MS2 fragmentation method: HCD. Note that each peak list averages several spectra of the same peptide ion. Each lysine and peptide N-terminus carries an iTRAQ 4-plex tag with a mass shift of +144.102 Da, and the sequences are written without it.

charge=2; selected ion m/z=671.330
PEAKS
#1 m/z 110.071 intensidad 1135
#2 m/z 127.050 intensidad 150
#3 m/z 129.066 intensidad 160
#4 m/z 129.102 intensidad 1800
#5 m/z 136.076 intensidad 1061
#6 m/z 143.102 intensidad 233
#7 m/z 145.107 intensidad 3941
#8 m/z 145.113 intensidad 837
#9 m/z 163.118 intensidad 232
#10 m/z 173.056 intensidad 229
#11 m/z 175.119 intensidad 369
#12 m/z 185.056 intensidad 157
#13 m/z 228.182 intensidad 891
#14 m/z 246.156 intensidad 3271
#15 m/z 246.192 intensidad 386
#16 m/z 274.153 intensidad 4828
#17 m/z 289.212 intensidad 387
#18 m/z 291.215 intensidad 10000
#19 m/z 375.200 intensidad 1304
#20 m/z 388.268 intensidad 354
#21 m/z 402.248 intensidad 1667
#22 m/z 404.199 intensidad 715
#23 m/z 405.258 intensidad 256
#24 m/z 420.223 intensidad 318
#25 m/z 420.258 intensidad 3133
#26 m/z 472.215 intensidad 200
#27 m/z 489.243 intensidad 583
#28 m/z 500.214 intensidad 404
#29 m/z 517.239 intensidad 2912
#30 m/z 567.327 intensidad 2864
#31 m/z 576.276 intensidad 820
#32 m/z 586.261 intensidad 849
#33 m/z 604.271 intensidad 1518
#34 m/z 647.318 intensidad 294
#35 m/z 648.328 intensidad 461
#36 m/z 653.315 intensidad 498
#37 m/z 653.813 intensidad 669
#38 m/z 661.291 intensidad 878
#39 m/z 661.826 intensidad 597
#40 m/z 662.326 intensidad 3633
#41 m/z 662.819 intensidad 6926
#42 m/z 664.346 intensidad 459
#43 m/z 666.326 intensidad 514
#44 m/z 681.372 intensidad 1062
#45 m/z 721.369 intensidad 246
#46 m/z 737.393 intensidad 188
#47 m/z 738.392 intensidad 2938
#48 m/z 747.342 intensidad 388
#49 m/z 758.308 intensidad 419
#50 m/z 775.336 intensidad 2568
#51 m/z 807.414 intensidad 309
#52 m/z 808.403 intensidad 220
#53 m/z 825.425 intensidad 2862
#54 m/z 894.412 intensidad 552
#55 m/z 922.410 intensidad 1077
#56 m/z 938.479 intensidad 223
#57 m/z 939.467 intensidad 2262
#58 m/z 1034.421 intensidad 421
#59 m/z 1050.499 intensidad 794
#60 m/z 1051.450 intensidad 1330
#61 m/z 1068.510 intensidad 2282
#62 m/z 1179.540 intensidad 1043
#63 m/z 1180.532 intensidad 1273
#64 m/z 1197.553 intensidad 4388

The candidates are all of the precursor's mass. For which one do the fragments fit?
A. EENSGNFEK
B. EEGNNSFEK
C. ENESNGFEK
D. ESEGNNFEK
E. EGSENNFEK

Best fit: A

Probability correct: 0.99
Labelled peaks: 145.107 -> whole tag; 246.156 -> a1; 274.153 -> b1; 291.215 -> y1; 375.200 -> a2; 402.248 -> y2-H2O; 420.258 -> y2; 489.243 -> a3; 500.214 -> b3-NH3; 517.239 -> b3; 567.327 -> y3; 576.276 -> a4; 586.261 -> b4-H2O; 604.271 -> b4; 661.291 -> b5; 662.326 -> p-H2O 2+; 662.819 -> p-NH3 2+; 664.346 -> y4-NH3; 681.372 -> y4; 721.369 -> y5-NH3; 738.392 -> y5; 747.342 -> a6; 758.308 -> b6-NH3; 775.336 -> b6; 807.414 -> y6-H2O; 808.403 -> y6-NH3; 825.425 -> y6; 894.412 -> a7; 922.410 -> b7; 939.467 -> y7; 1034.421 -> b8-NH3; 1050.499 -> y8-H2O; 1051.450 -> b8; 1068.510 -> y8